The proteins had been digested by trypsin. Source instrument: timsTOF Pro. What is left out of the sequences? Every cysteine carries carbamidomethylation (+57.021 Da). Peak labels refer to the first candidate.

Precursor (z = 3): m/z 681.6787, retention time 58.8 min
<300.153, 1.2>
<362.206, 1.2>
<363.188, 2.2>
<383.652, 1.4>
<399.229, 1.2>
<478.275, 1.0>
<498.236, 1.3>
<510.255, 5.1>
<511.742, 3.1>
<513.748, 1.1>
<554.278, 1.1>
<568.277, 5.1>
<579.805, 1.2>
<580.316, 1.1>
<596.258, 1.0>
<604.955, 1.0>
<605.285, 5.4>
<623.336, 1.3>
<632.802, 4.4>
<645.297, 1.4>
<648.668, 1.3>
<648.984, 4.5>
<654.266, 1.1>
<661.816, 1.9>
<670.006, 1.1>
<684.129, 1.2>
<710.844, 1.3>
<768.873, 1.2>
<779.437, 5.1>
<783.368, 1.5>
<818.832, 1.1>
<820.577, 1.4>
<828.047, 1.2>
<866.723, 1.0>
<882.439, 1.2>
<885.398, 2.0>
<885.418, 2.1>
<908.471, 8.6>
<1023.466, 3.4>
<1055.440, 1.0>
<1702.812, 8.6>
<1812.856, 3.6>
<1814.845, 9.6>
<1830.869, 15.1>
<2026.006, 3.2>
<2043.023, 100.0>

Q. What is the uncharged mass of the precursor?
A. 2042.014 Da. Working: subtract the proton mass 1.00728 from the m/z, then multiply by 3.

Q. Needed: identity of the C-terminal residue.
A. K (lysine).

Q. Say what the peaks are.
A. int(IEG) 300.153, int(LFT) 362.206, y_3 363.188, b_4 478.275, y_4 510.255, b_8++ 511.742, b_9++ 568.277, y_10++ 579.805, y_5 623.336, b_10++ 632.802, b_12++ 710.844, y_7 779.437, y_13++ 783.368, b_15-H2O++ 882.439, b_7 885.418, y_8 908.471, y_14 1702.812, y_15-H2O 1812.856, y_15 1830.869, precursor 2043.023

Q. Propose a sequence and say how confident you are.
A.
* VIQHEYDHIEGVLFTDK	very strong

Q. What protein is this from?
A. Peptide deformylase (def, A5FGV5), residues 144 to 160.

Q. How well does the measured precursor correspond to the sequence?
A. Taking 681.6776 as the calculated m/z, the error equals +1.6 ppm.

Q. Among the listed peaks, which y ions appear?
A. y3, y4, y5, y7, y8, y10, y13, y14 and y15.